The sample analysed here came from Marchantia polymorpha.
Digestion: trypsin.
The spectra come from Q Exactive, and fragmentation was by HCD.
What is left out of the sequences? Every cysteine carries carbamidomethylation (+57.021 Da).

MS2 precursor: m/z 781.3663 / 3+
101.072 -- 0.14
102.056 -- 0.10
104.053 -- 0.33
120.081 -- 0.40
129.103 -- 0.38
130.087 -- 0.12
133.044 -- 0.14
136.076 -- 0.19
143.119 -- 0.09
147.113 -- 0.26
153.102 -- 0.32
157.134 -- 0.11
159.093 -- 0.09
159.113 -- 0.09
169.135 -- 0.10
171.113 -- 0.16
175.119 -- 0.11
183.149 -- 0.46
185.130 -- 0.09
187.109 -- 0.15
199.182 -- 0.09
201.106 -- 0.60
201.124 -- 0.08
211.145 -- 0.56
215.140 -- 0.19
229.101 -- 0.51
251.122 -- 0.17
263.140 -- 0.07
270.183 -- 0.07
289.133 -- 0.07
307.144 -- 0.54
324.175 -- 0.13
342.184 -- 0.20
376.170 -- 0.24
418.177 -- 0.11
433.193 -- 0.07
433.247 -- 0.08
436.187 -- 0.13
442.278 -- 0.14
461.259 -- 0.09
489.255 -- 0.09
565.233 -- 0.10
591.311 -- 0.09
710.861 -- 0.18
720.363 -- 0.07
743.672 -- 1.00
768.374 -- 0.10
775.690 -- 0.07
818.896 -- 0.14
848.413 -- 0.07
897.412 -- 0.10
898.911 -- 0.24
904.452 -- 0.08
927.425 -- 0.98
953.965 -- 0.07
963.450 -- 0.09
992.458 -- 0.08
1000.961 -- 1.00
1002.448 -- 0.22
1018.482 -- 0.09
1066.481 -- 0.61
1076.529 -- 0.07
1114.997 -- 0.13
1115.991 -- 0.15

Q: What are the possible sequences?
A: LPMFGCTDSASVLREIEECK
P(correct): 0.99

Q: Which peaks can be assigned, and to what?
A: 102.056 imm E; 104.053 imm M; 120.081 imm F; 129.103 y1-H2O; 130.087 y1-NH3; 133.044 imm C(cam); 147.113 y1; 159.113 int SV-CO; 183.149 a2; 187.109 int SV; 201.106 int PM-CO; 211.145 b2; 229.101 int PM; 289.133 y2-H2O; 307.144 y2; 324.175 b3-H2O; 342.184 b3; 376.170 int PMF; 418.177 y3-H2O; 433.193 int PMFG; 436.187 y3; 461.259 a4; 489.255 b4; 565.233 y4; 710.861 y12²⁺; 743.672 y19³⁺; 768.374 b14²⁺; 775.690 p-NH3³⁺; 818.896 y14²⁺; 898.911 y15²⁺; 927.425 y16²⁺; 953.965 b17²⁺; 963.450 y7; 1000.961 y17²⁺; 1018.482 b18²⁺; 1066.481 y18²⁺; 1114.997 y19²⁺